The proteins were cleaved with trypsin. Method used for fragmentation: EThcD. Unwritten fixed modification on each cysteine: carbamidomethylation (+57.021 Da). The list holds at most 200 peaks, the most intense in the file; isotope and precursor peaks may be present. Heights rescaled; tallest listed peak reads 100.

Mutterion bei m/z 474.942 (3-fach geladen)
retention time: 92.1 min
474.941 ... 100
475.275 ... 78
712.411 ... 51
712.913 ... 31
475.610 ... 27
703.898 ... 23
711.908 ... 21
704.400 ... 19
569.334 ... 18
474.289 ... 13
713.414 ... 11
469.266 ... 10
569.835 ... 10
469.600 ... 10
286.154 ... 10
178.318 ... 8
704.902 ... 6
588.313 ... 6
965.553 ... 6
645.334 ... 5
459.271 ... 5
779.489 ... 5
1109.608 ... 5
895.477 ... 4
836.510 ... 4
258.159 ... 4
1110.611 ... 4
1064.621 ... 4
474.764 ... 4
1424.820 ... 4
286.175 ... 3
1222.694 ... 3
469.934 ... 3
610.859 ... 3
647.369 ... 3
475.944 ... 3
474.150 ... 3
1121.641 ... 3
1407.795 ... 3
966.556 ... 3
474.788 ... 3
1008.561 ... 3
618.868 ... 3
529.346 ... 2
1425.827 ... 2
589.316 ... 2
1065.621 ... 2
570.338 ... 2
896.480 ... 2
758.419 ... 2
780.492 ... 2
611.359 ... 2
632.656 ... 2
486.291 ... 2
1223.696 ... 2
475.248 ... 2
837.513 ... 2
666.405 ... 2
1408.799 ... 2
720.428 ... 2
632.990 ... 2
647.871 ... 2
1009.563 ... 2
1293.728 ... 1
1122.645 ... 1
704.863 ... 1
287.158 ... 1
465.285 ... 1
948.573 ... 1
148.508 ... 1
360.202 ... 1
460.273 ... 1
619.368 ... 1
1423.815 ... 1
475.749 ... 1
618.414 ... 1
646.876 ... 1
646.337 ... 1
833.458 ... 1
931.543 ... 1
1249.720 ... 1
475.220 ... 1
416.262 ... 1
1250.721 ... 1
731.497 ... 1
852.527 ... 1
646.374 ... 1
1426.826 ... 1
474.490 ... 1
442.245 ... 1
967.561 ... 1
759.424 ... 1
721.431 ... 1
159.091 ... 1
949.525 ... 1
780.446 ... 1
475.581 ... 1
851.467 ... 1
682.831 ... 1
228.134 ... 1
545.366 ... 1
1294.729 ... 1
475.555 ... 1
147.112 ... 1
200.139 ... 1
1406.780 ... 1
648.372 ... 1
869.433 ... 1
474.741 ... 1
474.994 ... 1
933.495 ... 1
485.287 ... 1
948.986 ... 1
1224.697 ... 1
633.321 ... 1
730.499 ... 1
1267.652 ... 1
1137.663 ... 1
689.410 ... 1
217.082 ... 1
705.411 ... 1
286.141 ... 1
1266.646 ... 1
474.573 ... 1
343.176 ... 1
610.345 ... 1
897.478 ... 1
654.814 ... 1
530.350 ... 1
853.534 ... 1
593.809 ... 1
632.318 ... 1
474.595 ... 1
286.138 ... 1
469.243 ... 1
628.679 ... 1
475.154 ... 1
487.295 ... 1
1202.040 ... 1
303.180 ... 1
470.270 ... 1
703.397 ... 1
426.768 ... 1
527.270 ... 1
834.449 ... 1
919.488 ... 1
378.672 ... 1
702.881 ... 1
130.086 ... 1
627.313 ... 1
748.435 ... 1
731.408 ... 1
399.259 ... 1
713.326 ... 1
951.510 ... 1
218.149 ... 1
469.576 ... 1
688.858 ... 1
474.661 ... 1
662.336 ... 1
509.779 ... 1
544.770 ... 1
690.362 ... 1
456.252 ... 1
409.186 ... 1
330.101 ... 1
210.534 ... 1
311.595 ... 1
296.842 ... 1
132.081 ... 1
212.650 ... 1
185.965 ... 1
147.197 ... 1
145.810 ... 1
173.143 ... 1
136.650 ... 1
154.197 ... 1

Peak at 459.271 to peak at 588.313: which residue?
The spacing of 129.042 matches glutamate (E), whose residue mass is 129.043.

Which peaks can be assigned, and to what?
y(1) +K at 147.112; y(2) +A at 218.149; y(5) +LTI at 545.366; y(8) +GLH at 852.527; y(8)^2 at 426.768; y(11) +GVE at 1137.663; y(11)^2 at 569.334; y(12)^2 +V at 618.868; z(4) at 416.262; z(5) +L at 529.346; z(6) +H at 666.405; z(7) +L at 779.489; z(8) +G at 836.510; z(9) +E at 965.553; z(10) +V at 1064.621; z(11) +G at 1121.641; z(12)^2 +V at 610.859; b(2) +WV at 286.154; b(3) +G at 343.176; b(4) +V at 442.245; c(2) +WV at 303.180; c(3) +G at 360.202; c(4) +V at 459.271; c(5) +E at 588.313; c(6) +G at 645.334; c(7) +L at 758.419; c(8) +H at 895.477; c(9) +L at 1008.561; c(10) +T at 1109.608; c(11) +I at 1222.694; c(12) +A at 1293.728; c(12)^2 at 647.369; y(1)-NH3 at 130.086; y(2)-H2O at 200.139; z(5)+H at 530.350; z(7)+H at 780.492; z(8)+H at 837.513; z(9)+H at 966.556; z(11)+H at 1122.645; a(2) at 258.159; parent-NH3^3 at 469.266; parent^3 at 474.941; parent^2 at 711.908; internal-GVE at 286.138; internal-TIA at 286.175; internal-LTIA at 399.259; internal-LHLT at 465.285; immonium W at 159.091; b(2)+i at 287.158; c(4)+i at 460.273; parent-NH3^3+i at 469.600; parent-NH3^3+2i at 469.934; parent-NH3^3+3i at 470.270; y(11)^2+i at 569.835; y(11)^2+2i at 570.338; c(5)+i at 589.316; z(12)^2+i at 611.359; y(12)^2+i at 619.368; c(6)+i at 646.337; c(12)^2+i at 647.871; c(12)^2+2i at 648.372; c(7)+i at 759.424; y(8)+i at 853.534; c(8)+i at 896.480; c(8)+2i at 897.478; z(9)+H+i at 967.561; c(9)+i at 1009.563; z(10)+i at 1065.621; c(10)+i at 1110.611; c(11)+i at 1223.696; c(11)+2i at 1224.697; c(12)+i at 1294.729

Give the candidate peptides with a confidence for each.
WVGVEGLHLTIAK [confident]

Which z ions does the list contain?
z4, z5, z6, z7, z8, z9, z10, z11 and z12.

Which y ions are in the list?
y1, y2, y5, y8, y11 and y12.